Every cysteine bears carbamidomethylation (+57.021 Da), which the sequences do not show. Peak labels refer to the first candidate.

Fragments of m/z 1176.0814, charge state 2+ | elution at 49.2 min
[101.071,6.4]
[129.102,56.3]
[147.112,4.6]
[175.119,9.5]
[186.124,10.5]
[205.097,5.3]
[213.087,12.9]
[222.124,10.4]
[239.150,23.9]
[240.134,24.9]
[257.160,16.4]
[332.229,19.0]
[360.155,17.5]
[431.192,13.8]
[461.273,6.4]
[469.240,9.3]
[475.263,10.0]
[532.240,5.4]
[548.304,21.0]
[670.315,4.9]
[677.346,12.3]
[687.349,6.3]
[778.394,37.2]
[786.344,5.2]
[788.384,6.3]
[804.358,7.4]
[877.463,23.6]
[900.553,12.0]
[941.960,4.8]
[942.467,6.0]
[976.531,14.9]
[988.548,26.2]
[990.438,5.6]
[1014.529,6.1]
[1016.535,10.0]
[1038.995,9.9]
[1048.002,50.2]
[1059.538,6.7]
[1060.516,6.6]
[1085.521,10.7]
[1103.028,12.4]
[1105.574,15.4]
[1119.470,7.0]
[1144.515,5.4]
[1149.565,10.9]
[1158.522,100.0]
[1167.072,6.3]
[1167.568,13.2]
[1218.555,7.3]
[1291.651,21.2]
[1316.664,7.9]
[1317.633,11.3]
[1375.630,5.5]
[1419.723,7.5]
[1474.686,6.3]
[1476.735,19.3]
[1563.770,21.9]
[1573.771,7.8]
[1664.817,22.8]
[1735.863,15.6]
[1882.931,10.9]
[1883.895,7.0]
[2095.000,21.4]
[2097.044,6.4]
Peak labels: y1 +K (147.112); y3 +GK (332.229); y4 +E (461.273); y5 +S (548.304); y6 +E (677.346); y7 +T (778.394); y8 +V (877.463); y9 +V (976.531); y10 +E (1105.574); y11 +W (1291.651); y12 +Q (1419.723); y13 +G (1476.735); y14 +S (1563.770); y15 +T (1664.817); y16 +A (1735.863); y17 +F (1882.931); y17^2 (941.960); y19 +PD (2095.000); y19^2 (1048.002); b2 +KQ (257.160); b4 +PD (469.240); b6 +FA (687.349); b7 +T (788.384); b10 +SGQ (1060.516); b12 +WE (1375.630); b13 +V (1474.686); b14 +V (1573.771); b20^2 (1103.028); y1-H2O (129.102); b2-H2O (239.150); b2-NH3 (240.134); b6-NH3 (670.315); precursor-H2O^2 (1167.072); precursor-NH3^2 (1167.568); internal GK (186.124); internal PD (213.087); internal PDF (360.155); internal PDFA (431.192); internal PDFAT (532.240); immonium Q (101.071); y17^2+i (942.467)
Putative IDs:
- KQPDFATSGQWEVVTESEGKK, probability 99%
PTMs: none
Error: +1.8 ppm
Backbone bonds with an ion: 17 of 20
From protein: Flavin-containing monooxygenase 5 (FMO5, P49326)
Protein's organism: Homo sapiens
Neutral mass: 2350.148 Da
Stretches of unproven order: K1-Q2, P3-D4, G19-K20

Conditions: The biological material was derived from Homo sapiens. Recorded for this sample: material: liver tissue; method: LC-MS/MS, Q Exactive HF. Protease: trypsin. The peptide ions were fragmented by HCD.